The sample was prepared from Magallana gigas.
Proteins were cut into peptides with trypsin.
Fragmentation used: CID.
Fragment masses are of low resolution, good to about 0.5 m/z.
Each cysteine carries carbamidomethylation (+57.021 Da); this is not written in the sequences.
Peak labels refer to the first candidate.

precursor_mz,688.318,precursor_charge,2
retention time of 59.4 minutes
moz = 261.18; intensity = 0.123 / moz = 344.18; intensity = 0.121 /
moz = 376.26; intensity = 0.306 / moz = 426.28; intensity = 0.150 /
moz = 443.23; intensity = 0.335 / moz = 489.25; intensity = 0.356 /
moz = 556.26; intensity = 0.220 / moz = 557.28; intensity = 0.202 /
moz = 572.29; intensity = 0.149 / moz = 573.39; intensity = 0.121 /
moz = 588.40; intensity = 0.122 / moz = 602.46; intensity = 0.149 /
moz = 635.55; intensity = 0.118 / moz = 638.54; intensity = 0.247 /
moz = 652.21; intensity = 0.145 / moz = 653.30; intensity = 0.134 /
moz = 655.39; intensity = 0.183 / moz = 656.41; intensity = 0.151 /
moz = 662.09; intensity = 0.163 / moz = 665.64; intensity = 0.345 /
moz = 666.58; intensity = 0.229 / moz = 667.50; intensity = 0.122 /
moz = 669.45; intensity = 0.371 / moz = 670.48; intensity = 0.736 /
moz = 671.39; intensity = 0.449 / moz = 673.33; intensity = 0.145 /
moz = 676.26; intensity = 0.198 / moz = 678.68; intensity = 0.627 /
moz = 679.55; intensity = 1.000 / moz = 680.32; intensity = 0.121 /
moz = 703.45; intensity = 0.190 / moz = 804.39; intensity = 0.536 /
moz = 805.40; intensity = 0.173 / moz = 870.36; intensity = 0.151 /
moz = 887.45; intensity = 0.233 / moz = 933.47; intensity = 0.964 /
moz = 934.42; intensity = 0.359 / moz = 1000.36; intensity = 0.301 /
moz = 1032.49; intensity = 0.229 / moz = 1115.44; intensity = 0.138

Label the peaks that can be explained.
mz,ion
261.18,y2
344.18,b4
376.26,y3
426.28,b5-17
443.23,b5
489.25,y4
572.29,b6
588.40,y5
602.46,y11^2
673.33,b7
679.55,prec-18^2
703.45,y6
804.39,y7
805.40,y7 13C
870.36,b9-17
887.45,b9
933.47,y8
934.42,y8 13C
1000.36,b10
1032.49,y9
1115.44,b11

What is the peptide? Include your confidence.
{"DGGNVETDVIDNK": "99%"}